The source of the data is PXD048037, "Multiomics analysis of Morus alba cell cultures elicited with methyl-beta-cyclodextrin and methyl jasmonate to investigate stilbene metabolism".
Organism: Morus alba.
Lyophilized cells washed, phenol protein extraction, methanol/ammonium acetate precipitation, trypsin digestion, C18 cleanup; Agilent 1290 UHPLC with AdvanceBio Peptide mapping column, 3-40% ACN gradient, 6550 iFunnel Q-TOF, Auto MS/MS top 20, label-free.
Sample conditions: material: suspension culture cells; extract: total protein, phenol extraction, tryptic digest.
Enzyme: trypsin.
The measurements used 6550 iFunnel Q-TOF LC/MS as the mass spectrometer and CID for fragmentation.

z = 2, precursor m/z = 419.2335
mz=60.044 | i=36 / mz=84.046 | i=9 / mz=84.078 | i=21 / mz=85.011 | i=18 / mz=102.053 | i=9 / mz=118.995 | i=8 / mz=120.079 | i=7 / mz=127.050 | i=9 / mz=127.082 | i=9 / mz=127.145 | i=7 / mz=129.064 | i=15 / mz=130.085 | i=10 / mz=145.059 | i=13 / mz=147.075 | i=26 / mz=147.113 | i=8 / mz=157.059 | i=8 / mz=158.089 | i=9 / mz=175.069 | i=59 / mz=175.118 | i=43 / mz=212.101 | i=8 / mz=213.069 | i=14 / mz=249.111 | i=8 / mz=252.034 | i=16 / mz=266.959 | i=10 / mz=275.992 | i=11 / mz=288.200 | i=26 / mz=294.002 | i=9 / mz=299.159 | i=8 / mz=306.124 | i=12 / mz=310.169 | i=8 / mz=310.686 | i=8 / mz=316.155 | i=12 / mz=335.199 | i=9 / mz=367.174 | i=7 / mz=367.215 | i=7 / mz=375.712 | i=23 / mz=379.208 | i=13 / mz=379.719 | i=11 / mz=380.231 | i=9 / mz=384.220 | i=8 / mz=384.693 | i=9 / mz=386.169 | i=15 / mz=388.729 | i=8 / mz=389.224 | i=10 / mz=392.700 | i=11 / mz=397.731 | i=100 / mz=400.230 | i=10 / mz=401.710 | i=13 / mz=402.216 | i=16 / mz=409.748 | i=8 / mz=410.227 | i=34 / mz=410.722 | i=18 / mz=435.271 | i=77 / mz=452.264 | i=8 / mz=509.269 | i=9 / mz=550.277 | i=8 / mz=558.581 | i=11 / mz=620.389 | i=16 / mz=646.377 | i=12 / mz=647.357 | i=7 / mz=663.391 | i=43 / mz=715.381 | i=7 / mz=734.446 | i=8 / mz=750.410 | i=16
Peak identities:
| m/z | ion |
|---|---|
| 60.044 | a1 |
| 120.079 | immonium F |
| 127.050 | internal SG-H2O |
| 145.059 | internal SG |
| 147.075 | a2 |
| 157.059 | b2-H2O |
| 158.089 | y1-NH3 |
| 175.069 | b2 |
| 175.118 | y1 |
| 288.200 | y2 |
| 375.712 | y6^2 |
| 386.169 | b4-NH3 |
| 410.227 | precursor-H2O^2 |
| 410.722 | precursor-NH3^2 |
| 435.271 | y3 |
| 646.377 | y5-NH3 |
| 663.391 | y5 |
| 750.410 | y6 |
ID: SSGK[+43.0058]FLR
Confidence in the match: strong
Close rivals: n/a
Modifications: carbamylation on K4
Molecular formula: C36H60N12O11
Calculated mass: 836.4505 Da
Error: +2.4 ppm
Share of listed intensity explained: 46%
Cleavages seen: 5 of 6
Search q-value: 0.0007
Neutral mass: 836.452 Da
Stretches of unproven order: G3-K4